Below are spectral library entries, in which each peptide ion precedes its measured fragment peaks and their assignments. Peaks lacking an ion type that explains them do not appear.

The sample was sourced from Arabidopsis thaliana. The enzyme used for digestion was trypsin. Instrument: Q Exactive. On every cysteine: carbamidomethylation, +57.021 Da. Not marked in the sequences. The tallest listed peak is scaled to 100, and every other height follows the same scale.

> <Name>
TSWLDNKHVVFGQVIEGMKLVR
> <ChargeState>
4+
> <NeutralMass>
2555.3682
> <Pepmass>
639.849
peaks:
    peak 832.471 I=100 "y7+"
    peak 945.554 I=88 "y8+"
    peak 703.430 I=63 "y6+"
    peak 688.891 I=42 "y12++"
    peak 790.098 I=38 "y20+++"
    peak 1475.841 I=28 "y13+"
    peak 738.423 I=27 "y13++"
    peak 1376.758 I=25 "y12+"
    peak 1044.622 I=24 "y9+"
    peak 964.459 I=23 "b8-H2O+"
    peak 690.384 I=20 "y18+++"
    peak 856.486 I=20 "y15++"
    peak 615.358 I=17 "y11++"
    peak 473.282 I=15 "y8++"
    peak 357.156 I=12 "b3-H2O+"
    peak 646.412 I=9 "y5+"
    peak 814.460 I=8 "y7-H2O+"
    peak 416.740 I=8 "y7++"
    peak 515.361 I=8 "y4+"
    peak 692.862 I=7 "b12++"
    peak 541.277 I=5 "b9++"
$$$$
Confidence in the match: near certain